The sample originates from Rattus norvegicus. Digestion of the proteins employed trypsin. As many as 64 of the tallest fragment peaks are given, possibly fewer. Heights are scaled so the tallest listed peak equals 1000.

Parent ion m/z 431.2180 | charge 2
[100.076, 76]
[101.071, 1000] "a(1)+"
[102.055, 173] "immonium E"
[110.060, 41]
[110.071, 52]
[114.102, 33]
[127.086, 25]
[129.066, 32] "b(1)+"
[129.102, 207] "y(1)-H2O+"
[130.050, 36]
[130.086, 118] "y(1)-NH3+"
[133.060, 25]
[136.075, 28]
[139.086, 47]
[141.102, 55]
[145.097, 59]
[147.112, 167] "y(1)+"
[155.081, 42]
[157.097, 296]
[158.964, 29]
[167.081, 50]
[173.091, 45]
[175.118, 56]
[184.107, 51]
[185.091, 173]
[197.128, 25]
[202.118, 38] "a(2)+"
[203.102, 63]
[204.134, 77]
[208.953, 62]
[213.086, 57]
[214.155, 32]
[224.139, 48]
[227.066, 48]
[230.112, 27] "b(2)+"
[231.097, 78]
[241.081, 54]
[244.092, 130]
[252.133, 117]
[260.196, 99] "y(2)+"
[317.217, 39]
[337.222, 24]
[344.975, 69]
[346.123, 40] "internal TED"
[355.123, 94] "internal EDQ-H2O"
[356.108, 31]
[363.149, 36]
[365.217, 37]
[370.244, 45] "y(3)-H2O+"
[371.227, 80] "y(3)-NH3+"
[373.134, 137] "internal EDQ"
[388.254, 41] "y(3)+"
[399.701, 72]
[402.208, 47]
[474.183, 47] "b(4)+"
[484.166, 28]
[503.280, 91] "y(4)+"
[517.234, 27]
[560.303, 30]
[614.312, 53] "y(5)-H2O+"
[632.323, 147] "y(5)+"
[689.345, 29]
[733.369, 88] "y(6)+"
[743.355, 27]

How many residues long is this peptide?
The peptide has 7 residues.

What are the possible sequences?
[+57.0215]-ATEDQLK
Est. probability: 85%

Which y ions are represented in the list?
y1, y2, y3, y4, y5 and y6.

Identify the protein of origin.
Albumin (Alb, P02770), residues 563 to 569.